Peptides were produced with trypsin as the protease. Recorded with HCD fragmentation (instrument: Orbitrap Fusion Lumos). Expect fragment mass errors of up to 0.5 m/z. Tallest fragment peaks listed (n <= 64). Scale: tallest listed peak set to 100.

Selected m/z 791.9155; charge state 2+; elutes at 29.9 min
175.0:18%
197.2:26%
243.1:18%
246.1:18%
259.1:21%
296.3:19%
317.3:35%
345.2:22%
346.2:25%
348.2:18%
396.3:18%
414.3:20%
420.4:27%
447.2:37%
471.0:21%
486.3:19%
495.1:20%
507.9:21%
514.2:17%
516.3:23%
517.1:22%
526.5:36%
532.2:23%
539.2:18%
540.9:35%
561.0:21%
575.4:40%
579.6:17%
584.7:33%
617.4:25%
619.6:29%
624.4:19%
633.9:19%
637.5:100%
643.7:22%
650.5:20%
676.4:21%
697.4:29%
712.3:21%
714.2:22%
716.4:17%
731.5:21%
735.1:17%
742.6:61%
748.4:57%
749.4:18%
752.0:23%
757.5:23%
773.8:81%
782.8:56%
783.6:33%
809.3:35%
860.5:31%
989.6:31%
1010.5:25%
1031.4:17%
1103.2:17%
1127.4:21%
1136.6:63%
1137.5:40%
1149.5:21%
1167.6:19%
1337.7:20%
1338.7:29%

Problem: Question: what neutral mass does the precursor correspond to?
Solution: A neutral mass of 1581.816 Da follows from (m/z − 1.00728) × 2.

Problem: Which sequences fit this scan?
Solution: VPLHFEGADNSVAVK
Match probability: 99%
Close rivals: none found

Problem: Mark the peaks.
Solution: 246.1 = y2+; 317.3 = y3+; 617.4 = y6+; 860.5 = y9+; 989.6 = y10+; 1136.6 = y11+; 637.5 = y12++; 742.6 = y14++; 197.2 = b2+; 447.2 = b4+; 540.9 = b10++; 1167.6 = b11+; 584.7 = b11++; 1337.7 = b13+; 1149.5 = b11-H2O+; 486.3 = y5-NH3+ or y10-H2O++; 782.8 = parent-H2O++; 1137.5 = y11+ 13C